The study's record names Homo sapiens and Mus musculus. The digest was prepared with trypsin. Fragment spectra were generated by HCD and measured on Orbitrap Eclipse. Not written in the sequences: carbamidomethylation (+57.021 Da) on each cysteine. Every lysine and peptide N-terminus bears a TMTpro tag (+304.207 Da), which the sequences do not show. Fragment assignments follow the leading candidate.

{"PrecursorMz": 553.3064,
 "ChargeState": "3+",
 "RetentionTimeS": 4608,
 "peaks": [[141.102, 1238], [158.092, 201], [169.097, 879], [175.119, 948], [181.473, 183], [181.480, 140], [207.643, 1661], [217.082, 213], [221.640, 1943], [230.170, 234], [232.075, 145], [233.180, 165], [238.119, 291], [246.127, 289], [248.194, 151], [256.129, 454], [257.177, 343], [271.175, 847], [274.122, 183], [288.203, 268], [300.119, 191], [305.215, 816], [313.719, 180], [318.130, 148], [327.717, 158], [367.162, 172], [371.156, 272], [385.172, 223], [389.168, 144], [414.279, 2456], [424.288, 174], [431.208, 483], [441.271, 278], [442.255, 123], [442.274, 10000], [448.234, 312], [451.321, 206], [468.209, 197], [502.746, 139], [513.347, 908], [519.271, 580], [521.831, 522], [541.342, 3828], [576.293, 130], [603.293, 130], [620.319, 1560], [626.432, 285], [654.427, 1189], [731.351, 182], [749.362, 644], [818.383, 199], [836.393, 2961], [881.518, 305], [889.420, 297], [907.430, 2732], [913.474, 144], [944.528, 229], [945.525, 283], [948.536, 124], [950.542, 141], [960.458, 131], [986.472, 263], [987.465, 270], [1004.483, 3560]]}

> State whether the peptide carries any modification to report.
The answer is no.

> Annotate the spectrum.
175.119 y1, 288.203 y2, 448.234 y3, 519.271 y4, 620.319 y5, 749.362 y6, 836.393 y7, 907.430 y8, 1004.483 y9, 502.746 y9^2, 442.274 b1, 221.640 b1^2, 541.342 b2, 271.175 b2^2, 654.427 b3, 327.717 b3^2, 158.092 y1-NH3, 431.208 y3-NH3, 603.293 y5-NH3, 731.351 y6-H2O, 818.383 y7-H2O, 889.420 y8-H2O, 986.472 y9-H2O, 987.465 y9-NH3, 414.279 a1, 513.347 a2, 626.432 a3, 141.102 internal-PA-CO, 169.097 internal-PA, 217.082 internal-SE, 232.075 internal-AC, 238.119 internal-PAS-H2O, 246.127 internal-CL-CO, 256.129 internal-PAS, 274.122 internal-CL, 300.119 internal-SET-H2O, 318.130 internal-SET, 385.172 internal-PASE, 389.168 internal-ASET, 305.215 cleaved tag

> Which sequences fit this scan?
1) HVLPASETACLR (0.99)

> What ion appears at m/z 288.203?
m/z 288.203 is assigned as y2, that is, the last 2 residues (LR), charge 1+.

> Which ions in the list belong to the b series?
b1, b2 and b3.

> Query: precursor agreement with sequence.
The m/z should be 553.3053 in theory, so the error is +1.9 ppm.